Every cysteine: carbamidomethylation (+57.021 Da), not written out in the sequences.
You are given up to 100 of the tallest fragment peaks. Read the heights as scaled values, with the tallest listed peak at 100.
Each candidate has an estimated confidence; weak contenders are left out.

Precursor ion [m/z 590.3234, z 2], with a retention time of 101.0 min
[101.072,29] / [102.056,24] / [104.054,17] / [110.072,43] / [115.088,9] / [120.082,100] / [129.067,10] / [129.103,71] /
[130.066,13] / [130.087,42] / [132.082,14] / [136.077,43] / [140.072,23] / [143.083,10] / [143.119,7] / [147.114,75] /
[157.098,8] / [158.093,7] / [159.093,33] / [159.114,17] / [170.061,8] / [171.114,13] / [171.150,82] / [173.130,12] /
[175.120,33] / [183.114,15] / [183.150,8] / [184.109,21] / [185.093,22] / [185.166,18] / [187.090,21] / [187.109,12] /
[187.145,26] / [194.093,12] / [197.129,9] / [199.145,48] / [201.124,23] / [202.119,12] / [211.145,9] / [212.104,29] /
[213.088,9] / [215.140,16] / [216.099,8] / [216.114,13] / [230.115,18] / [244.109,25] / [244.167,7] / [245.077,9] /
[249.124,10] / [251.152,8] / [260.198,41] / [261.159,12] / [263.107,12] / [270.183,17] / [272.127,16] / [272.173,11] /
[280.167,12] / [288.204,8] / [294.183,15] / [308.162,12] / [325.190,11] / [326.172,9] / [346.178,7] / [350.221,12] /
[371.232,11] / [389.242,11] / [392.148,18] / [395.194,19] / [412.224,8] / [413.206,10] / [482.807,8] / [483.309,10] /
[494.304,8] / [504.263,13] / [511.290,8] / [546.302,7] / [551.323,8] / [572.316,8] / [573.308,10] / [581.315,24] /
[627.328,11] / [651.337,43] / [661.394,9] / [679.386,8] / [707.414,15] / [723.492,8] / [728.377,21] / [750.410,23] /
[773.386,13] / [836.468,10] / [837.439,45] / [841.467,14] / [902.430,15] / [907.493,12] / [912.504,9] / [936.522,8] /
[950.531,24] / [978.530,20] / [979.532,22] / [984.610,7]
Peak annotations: 147.114 [y1] | 260.198 [y2] | 389.242 [y3] | 504.263 [y4] | 651.337 [y5] | 326.172 [y5++] | 750.410 [y6] | 837.439 [y7] | 950.531 [y8] | 230.115 [b2] | 129.103 [y1-H2O] | 130.087 [y1-NH3] | 371.232 [y3-H2O] | 212.104 [b2-H2O] | 213.088 [b2-NH3] | 325.190 [b3-H2O] | 412.224 [b4-H2O] | 413.206 [b4-NH3] | 511.290 [b5-H2O] | 773.386 [b7-H2O] | 902.430 [b8-H2O] | 101.072 [a1] | 202.119 [a2] | 581.315 [p-H2O++] | 392.148 [int. FDE] | 102.056 [imm E] | 120.082 [imm F]
Match: QTLSVFDELK (confidence 0.90)
PTMs: none
Formula: C53H86N12O18
Calculated monoisotopic mass: 1178.6183 Da
Error: +11.8 ppm
Explained intensity: 40%
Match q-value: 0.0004
Organism: Candida albicans
Residues whose order the peaks leave open: Q1-T2
Likely also present: VVAAEGVGSLFK, charge 2, m/z 588.84; its peaks: 199.145 [b2] | 270.183 [b3] | 294.183 [y2] | 551.323 [y5] | 707.414 [y7] | 907.493 [y9] | 978.530 [y10]

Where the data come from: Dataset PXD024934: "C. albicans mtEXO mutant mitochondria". The sample comes from Candida albicans. Sample details: material: isolated mitochondria; extract: FASP trypsin digest. Digested with trypsin. The mass spectrometer used was LTQ Orbitrap Elite, with HCD as the fragmentation method.